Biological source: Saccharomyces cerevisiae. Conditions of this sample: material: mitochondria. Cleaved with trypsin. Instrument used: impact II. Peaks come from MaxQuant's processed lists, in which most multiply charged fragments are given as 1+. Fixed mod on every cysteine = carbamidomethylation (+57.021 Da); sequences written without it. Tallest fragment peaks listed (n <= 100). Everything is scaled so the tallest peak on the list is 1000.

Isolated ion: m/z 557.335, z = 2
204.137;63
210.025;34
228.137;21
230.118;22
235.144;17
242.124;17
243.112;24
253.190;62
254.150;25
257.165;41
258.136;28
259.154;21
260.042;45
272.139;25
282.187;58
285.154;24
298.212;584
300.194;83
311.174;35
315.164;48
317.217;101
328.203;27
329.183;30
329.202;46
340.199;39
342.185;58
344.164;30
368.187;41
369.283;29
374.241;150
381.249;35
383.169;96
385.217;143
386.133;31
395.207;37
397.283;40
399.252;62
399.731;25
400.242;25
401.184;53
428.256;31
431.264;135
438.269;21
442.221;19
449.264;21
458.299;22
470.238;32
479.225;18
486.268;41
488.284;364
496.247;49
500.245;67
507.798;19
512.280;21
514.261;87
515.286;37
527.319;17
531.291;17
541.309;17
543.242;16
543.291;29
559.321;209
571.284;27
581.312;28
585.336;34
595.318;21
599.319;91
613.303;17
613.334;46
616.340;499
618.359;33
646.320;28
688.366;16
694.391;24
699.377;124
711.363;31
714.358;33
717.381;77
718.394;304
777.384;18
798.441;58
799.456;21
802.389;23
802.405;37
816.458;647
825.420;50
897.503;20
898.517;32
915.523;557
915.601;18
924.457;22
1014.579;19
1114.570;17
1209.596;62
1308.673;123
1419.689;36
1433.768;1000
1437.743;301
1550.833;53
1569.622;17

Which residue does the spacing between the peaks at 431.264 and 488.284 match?
For a gap of 57.020, the match is glycine (G), with residue mass 57.021.

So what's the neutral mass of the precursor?
1112.655 Da, calculated as (m/z − 1.00728) × 2.

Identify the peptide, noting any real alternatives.
  VVVVTGAGGGLGK	0.99

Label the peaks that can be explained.
204.137 y2
317.217 y3
374.241 y4
431.264 y5
488.284 y6
559.321 y7
616.340 y8
717.381 y9
816.458 y10
915.523 y11
1014.579 y12
507.798 y12++
298.212 b3
397.283 b4
300.194 y3-NH3
599.319 y8-NH3
699.377 y9-H2O
798.441 y10-H2O
399.731 y10-H2O++
897.503 y11-H2O
898.517 y11-NH3
449.264 y11-H2O++
369.283 a4
285.154 int. GGGL
329.183 int. VTGA

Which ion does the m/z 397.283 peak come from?
m/z 397.283 is assigned as b4, that is, the first 4 residues (VVVV), charge 1+.